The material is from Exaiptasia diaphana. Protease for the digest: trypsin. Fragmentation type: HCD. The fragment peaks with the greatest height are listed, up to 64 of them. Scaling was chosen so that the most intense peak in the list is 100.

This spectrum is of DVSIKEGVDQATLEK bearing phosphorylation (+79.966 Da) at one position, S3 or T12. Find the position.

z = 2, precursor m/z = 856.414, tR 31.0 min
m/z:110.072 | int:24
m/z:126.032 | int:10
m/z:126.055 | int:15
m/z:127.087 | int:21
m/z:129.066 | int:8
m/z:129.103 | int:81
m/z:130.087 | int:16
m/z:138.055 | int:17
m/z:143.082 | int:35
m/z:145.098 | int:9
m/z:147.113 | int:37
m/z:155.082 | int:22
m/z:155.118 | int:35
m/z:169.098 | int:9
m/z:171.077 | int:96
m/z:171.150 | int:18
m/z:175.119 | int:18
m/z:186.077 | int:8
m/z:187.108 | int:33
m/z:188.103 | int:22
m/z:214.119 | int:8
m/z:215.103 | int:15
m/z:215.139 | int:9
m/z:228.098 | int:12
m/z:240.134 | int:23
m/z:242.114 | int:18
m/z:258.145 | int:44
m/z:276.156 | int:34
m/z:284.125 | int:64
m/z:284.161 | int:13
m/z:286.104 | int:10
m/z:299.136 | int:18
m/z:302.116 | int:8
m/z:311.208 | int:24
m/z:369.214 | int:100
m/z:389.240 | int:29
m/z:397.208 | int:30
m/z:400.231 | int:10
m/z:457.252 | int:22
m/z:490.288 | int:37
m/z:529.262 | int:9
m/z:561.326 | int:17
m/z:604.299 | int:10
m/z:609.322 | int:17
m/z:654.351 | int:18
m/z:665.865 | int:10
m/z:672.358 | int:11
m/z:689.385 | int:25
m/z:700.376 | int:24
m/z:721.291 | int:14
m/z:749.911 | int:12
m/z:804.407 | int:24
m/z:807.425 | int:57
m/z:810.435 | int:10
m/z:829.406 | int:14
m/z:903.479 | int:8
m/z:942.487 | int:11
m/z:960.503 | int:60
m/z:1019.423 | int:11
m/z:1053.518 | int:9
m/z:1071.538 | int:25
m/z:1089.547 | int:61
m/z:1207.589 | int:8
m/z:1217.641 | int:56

The modification resides on S3; written in full, DVS(+79.97)IKEGVDQATLEK. On the basis of y9 at 960.503, y10 at 1089.547 and y11 at 1217.641, the site that fits is S3, not T12.

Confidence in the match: very strong
Marked peaks: 129.103 is y1-H2O; 284.125 is b3-H3PO4; 1089.547 is y10; 960.503 is y9; 807.425 is p-H3PO4(2+); 1217.641 is y11; 258.145 is y2-H2O; 147.113 is y1; 490.288 is y4; 276.156 is y2; 187.108 is a2; 397.208 is b4-H3PO4; 389.240 is y3; 1071.538 is y10-H2O; 689.385 is y6; 804.407 is y7; 700.376 is y13-H3PO4(2+); 654.351 is b6-H3PO4; 609.322 is y11(2+); 561.326 is y5; 130.087 is y1-NH3; 215.103 is b2; 749.911 is y14-H3PO4(2+); 942.487 is y9-H2O; 672.358 is y6-NH3; 810.435 is b8-H3PO4; 665.865 is y12(2+); 215.139 is internal TL; 1053.518 is b10-H3PO4; 903.479 is y8